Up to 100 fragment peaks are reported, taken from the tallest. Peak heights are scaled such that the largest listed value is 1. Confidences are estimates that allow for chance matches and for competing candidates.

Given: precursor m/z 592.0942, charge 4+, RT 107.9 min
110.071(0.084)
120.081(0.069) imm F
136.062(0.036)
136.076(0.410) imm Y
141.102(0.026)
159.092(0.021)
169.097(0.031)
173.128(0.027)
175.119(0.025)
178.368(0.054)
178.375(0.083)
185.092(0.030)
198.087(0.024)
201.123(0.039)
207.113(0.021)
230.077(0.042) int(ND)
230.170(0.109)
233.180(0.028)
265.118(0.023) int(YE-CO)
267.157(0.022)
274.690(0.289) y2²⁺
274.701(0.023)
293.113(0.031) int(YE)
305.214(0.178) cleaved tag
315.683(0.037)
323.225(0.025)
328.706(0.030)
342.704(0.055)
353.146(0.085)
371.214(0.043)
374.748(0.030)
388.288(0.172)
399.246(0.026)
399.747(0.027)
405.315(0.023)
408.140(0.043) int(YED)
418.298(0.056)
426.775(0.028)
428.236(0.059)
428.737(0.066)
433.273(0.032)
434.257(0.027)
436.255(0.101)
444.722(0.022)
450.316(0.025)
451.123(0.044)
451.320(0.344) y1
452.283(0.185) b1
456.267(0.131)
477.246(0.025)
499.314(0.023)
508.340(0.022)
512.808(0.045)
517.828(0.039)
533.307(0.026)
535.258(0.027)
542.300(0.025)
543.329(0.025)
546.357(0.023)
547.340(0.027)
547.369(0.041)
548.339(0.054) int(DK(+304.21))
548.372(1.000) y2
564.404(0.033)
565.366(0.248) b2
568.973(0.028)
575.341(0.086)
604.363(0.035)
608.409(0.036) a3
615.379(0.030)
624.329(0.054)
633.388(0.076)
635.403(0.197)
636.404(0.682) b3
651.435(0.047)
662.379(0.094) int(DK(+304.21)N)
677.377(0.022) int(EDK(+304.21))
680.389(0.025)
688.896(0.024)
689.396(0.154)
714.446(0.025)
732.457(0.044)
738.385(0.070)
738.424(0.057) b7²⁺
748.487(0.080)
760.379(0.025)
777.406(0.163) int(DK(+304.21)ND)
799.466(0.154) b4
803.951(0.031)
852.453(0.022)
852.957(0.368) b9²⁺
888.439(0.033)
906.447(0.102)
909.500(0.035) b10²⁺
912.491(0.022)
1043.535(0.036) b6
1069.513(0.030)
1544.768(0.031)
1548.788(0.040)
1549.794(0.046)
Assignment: (+304.21)-FLAYEDK(+304.21)NDIPK(+304.21)
Reliability: firm, 99%
Could also be: -
Calculated monoisotopic mass: 2364.3511 Da
Share of listed intensity explained: 56%
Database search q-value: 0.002
From protein: Lactoylglutathione lyase (Glo1, Q9CPU0)
Taxon: Mus musculus
Precursor neutral mass: 2364.348 Da

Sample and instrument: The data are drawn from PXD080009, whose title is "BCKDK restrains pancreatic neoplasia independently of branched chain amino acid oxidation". Organism of origin: Mus musculus. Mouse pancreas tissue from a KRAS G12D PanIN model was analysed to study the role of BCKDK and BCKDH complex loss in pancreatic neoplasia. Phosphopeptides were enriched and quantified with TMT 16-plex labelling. The protein sample was treated with trypsin for digestion. Spectra were acquired by HCD fragmentation; the instrument was Orbitrap Fusion Lumos.